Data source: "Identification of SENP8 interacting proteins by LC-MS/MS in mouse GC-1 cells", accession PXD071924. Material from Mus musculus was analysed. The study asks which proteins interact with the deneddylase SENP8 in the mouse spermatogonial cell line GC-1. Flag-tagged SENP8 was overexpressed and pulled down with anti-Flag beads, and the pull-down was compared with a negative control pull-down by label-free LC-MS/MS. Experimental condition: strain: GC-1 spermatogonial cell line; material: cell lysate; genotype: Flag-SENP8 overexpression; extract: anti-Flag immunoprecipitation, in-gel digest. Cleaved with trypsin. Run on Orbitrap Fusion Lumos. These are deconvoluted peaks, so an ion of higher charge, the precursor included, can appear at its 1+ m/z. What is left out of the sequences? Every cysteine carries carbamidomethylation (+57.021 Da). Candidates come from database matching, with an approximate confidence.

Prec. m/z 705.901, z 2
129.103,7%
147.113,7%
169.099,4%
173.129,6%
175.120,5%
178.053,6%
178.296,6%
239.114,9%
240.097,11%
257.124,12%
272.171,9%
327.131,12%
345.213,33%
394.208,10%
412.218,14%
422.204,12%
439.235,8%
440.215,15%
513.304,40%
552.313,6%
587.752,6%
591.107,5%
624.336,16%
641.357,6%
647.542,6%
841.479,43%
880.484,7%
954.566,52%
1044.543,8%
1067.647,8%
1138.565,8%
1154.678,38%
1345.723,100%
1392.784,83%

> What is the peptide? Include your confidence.
QQSIISIQPAPTK, 99%

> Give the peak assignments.
129.10 [y1-H2O] | 147.11 [y1] | 169.10 [internal PA] | 239.11 [b2-H2O] | 240.10 [b2-NH3] | 257.12 [b2] | 327.13 [b3-NH3] | 345.21 [y3] | 394.21 [internal QPAP] | 439.24 [b4-H2O] | 440.22 [b4-NH3] | 513.30 [y5] | 552.31 [b5-H2O] | 624.34 [y6-NH3] | 641.36 [y6] | 841.48 [y8] | 880.48 [b8-H2O] | 954.57 [y9] | 1067.65 [y10] | 1154.68 [y11]